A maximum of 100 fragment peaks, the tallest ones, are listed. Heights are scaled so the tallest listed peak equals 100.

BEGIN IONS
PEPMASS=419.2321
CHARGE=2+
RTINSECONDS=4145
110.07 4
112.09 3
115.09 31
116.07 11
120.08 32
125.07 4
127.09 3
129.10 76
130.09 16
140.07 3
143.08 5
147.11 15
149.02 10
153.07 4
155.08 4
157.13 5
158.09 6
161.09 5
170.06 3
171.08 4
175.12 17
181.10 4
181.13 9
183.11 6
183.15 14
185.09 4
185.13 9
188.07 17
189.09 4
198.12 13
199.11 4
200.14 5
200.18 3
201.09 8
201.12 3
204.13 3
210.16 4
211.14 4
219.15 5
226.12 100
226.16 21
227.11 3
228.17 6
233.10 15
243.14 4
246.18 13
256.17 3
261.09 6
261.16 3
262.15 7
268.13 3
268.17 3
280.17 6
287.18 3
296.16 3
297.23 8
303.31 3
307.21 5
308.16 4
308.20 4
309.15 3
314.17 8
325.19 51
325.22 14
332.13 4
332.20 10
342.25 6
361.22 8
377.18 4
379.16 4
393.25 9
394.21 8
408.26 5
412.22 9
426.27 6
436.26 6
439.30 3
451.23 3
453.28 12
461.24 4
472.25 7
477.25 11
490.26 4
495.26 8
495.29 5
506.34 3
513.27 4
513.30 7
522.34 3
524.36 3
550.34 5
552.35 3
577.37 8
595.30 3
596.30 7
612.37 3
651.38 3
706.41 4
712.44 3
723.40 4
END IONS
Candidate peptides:
1. MEALFVK, probability 90%
PTMs: none
Formula: C39H64N8O10S
Calculated mass: 836.4466 Da
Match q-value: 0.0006
Protein's organism: Mus musculus
Precursor neutral mass: 836.450 Da
Residues whose order the peaks leave open: none
Assigned peaks:
147.11 → y(1)
246.18 → y(2)
393.25 → y(3)
506.34 → y(4)
577.37 → y(5)
706.41 → y(6)
261.09 → b(2)
332.13 → b(3)
129.10 → y(1)-H2O
130.09 → y(1)-NH3
228.17 → y(2)-H2O
233.10 → a(2)
120.08 → F immonium

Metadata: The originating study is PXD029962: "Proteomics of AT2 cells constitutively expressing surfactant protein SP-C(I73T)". Sample origin: Mus musculus. Conditions of this sample: strain: C57BL/6J; material: isolated lung alveolar type 2 cells; genotype: wild type (WT/CreERT). Cleavage enzyme: trypsin. Recorded with HCD fragmentation (instrument: Q Exactive HF).